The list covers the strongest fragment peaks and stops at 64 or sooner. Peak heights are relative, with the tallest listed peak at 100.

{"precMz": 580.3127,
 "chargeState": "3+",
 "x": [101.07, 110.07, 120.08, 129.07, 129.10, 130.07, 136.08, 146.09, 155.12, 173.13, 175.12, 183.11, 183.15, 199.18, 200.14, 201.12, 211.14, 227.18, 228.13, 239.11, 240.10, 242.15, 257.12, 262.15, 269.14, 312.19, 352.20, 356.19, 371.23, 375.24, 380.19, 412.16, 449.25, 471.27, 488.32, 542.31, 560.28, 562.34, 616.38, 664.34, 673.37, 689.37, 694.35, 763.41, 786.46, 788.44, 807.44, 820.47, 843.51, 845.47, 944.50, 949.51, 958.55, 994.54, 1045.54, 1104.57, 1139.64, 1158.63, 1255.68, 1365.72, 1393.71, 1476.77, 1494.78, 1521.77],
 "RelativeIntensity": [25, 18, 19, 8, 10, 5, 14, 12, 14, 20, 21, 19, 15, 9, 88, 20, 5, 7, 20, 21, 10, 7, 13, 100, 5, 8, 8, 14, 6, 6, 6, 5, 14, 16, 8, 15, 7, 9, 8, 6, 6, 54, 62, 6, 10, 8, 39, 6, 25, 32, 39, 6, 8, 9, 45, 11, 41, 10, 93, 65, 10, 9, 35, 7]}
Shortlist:
1) NLQQPITHILGFDSR (0.99)
Mods: none
Chemical formula: C77H123N23O23
Calculated mass: 1737.9162 Da
Explained intensity: 64%
Source protein: adenine phosphoribosyltransferase (Tb07.43M14.180, Q57V32)
Position in protein: 68-82
Precursor neutral mass: 1737.916 Da
Annotated peaks: imm. Q = 101.07, imm. H = 110.07, imm. F = 120.08, y1 = 175.12, int(PI-CO) = 183.15, int(IL-CO) = 199.18, a2 = 200.14, int(PI) = 211.14, int(IL) = 227.18, b2 = 228.13, int(TH) = 239.11, int(LQ) = 242.15, int(QQ) = 257.12, y2 = 262.15, int(PIT) = 312.19, int(ITH) = 352.20, b3 = 356.19, int(PITH) = 449.25, int(PITHI) = 562.34, b12-NH3^2 = 673.37, y6 = 694.35, y7 = 807.44, y8 = 944.50, y9 = 1045.54, y10 = 1158.63, y11 = 1255.68, y12-H2O = 1365.72, y13-NH3 = 1494.78

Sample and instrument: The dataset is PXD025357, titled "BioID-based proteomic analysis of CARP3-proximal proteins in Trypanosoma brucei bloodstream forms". The sample was sourced from Trypanosoma brucei. The sample: material: cells; time: bloodstream form. Digestion protease: trypsin. Spectra were acquired on Q Exactive. Multiply charged fragments may be listed at their singly charged m/z, since the data were charge-deconvoluted.